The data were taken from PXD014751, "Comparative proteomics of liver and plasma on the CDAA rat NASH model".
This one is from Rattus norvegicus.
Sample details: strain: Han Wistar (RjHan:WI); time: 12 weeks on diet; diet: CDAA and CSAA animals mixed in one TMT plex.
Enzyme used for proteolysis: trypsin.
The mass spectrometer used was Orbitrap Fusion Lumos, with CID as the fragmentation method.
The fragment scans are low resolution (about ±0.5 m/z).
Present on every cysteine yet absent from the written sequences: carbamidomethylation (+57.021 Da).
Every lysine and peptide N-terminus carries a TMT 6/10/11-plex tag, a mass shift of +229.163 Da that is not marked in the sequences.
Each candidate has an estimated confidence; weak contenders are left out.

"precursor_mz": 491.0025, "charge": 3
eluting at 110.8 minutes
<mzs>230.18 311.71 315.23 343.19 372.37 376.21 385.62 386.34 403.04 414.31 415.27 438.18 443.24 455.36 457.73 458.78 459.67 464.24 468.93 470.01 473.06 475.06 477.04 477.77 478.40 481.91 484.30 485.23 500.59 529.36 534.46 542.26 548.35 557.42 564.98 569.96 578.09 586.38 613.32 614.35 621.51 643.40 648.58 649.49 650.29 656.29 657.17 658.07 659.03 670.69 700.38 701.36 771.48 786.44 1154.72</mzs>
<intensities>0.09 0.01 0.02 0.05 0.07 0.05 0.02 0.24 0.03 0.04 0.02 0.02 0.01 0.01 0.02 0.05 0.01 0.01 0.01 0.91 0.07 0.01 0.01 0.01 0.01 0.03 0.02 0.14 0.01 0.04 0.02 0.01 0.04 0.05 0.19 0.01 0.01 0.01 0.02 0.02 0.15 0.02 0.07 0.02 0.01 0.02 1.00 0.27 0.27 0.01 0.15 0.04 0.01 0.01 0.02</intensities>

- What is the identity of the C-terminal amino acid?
  K (lysine).

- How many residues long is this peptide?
  8 residues in total.

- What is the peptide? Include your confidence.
  LKAGAVPK (prob. 0.95)

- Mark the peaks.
  386.34 -> y6(2+) or b3(2+), 564.98 -> y7(2+), 700.38 -> y5 or b2, 485.23 -> precursor-H2O(3+), 376.21 -> y1, 343.19 -> b1, 548.35 -> b7(2+), 643.40 -> y4

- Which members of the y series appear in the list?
  y1, y4 and y7.

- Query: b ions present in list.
  b1 and b7.

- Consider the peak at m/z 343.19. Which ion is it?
  The ion at m/z 343.19 is b1, corresponding to the first residue (L), charge 1+.